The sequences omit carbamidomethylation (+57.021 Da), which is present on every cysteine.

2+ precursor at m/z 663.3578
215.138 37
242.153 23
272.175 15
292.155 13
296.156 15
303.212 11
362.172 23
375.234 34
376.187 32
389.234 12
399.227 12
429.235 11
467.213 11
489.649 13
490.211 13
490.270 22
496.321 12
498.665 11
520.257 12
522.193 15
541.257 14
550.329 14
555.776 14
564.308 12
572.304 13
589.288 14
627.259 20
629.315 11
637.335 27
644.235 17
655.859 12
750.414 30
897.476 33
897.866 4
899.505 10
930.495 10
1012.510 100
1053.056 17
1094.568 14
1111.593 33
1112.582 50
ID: TLVDFLFDLSR (prob. 99%)
Modifications: none | Elemental formula: C62H96N14O18 | Theoretical neutral mass: 1324.7027 Da | Precursor mass error: -1.2 ppm | Intensity explained: 49% | Neutral mass: 1324.701 Da | Residues whose order the peaks leave open: T1-L2, L9-R11
Assigned peaks: y8 1012.510, b2 215.138, y3 375.234, y7 897.476, y9 1111.593, DFL internal 376.187, y6 750.414, y5 637.335, VDF internal 362.172, y4 490.270, y9-NH3 1094.568, b4 429.235

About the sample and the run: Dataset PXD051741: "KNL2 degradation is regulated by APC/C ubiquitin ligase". Material from Arabidopsis thaliana was analysed. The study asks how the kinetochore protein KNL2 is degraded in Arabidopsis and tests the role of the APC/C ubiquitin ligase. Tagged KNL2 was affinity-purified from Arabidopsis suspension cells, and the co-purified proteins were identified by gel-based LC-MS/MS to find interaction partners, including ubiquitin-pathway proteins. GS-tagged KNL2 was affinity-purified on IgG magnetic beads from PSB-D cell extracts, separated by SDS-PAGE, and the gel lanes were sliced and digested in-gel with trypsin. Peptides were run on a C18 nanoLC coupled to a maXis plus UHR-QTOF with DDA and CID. Conditions of this sample: extract: IgG bead affinity purification, in-gel tryptic digest. Protein cleavage by trypsin. Spectra from maXis.